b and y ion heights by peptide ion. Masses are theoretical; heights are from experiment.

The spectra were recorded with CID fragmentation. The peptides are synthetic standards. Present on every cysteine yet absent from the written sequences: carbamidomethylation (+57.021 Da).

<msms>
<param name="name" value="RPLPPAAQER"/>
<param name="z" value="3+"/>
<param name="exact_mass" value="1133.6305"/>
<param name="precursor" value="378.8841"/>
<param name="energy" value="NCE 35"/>
<mz_values>175.119 216.614 232.653 252.132 254.161 281.179 304.162 316.698 336.177 352.216 367.245 384.704 416.245 432.220 441.246 464.298 480.767 503.257 574.294 632.388 671.347 703.425</mz_values>
<intensity_values>400 500 5000 2100 7798 4199 1000 3899 1500 4299 5400 1700 1300 3301 10000 1100 400 5098 2800 1600 3701 200</intensity_values>
<label>"y1" "y3²⁺" "b4²⁺" "y4²⁺" "b2" "b5²⁺" "y2" "b6²⁺" "y6²⁺" "b7²⁺" "b3" "y7²⁺" "b8²⁺" "y3" "y8²⁺" "b4" "b9²⁺" "y4" "y5" "b6" "y6" "b7"</label>
</msms>

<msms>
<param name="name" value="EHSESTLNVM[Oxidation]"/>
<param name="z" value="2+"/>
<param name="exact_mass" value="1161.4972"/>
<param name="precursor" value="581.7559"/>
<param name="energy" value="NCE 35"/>
<mz_values>166.053 265.122 267.109 379.165 449.699 483.183 492.249 499.233 517.235 570.215 593.296 671.263 680.328 784.347 809.371 896.403 898.390 997.458</mz_values>
<intensity_values>1300 3899 600 3799 500 600 1600 2200 500 600 500 1100 600 4199 200 300 5000 10000</intensity_values>
<label>"y1" "y2" "b2" "y3" "b8²⁺" "b4" "y4" "b9²⁺" "y9²⁺" "b5" "y5" "b6" "y6" "b7" "y7" "y8" "b8" "b9"</label>
</msms>

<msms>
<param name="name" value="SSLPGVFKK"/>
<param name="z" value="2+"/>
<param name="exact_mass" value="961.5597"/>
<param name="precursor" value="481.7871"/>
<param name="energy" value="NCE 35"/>
<mz_values>147.113 175.071 288.155 338.213 385.208 394.755 422.276 438.271 541.298 578.366 675.419 688.366 788.503</mz_values>
<intensity_values>200 300 200 1400 200 2700 400 400 100 500 10000 100 600</intensity_values>
<label>"y1" "b2" "b3" "y6²⁺" "b4" "y7²⁺" "y3" "y8²⁺" "b6" "y5" "y6" "b7" "y7"</label>
</msms>